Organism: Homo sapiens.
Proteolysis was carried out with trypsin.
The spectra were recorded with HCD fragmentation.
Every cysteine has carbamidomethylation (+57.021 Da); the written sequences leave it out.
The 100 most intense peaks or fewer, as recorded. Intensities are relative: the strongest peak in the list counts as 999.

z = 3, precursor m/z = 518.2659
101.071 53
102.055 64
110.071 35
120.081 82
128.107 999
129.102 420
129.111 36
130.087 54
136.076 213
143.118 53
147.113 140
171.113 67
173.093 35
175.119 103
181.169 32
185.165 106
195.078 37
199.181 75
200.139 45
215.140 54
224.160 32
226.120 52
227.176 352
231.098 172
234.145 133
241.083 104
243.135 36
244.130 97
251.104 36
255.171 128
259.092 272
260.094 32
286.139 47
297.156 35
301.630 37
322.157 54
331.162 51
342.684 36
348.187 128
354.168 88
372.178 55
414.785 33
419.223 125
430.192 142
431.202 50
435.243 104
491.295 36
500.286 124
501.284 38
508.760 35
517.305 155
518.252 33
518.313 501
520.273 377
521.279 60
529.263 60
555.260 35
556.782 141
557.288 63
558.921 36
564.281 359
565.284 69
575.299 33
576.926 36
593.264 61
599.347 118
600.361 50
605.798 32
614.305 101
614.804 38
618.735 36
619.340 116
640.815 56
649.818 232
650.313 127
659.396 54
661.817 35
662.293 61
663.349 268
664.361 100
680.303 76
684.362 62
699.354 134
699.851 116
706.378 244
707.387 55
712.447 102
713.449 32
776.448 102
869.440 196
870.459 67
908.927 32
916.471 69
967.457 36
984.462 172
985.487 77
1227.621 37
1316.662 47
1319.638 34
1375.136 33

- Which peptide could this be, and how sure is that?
  [Acetyl]-IVADKDYSVTANSK
P(correct): 99%

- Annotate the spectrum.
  {"147.113": "y1", "234.145": "y2", "348.187": "y3", "419.223": "y4", "520.273": "y5", "619.340": "y6", "706.378": "y7", "869.440": "y8", "984.462": "y9", "556.782": "y10 2+", "614.305": "y11 2+", "649.818": "y12 2+", "699.354": "y13 2+", "255.171": "b2", "684.362": "b6", "342.684": "b6 2+", "1319.638": "b12", "129.102": "y1-H2O", "130.087": "y1-NH3", "331.162": "y3-NH3", "640.815": "y12-H2O 2+", "508.760": "b9-NH3 2+", "128.107": "a1", "227.176": "a2", "143.118": "VA-CO internal", "171.113": "VA internal", "173.093": "TA internal", "244.130": "DK internal", "251.104": "YS internal", "286.139": "VAD internal", "430.192": "ADKD internal", "136.076": "imm. Y", "129.111": "a1 isotope", "521.279": "y5 isotope", "557.288": "y10 2+ isotope", "614.804": "y11 2+ isotope", "699.851": "y13 2+ isotope", "707.387": "y7 isotope"}

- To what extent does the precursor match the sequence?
  Expected m/z 518.2666; deviation -1.4 ppm.

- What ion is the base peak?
  Peak m/z 128.107 -> a1: the first residue (I), charge 1+, minus CO.

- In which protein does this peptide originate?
  L-lactate dehydrogenase B chain (LDHB, P07195), residues 78 to 91.

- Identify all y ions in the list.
  y1, y2, y3, y4, y5, y6, y7, y8, y9, y10, y11, y12 and y13.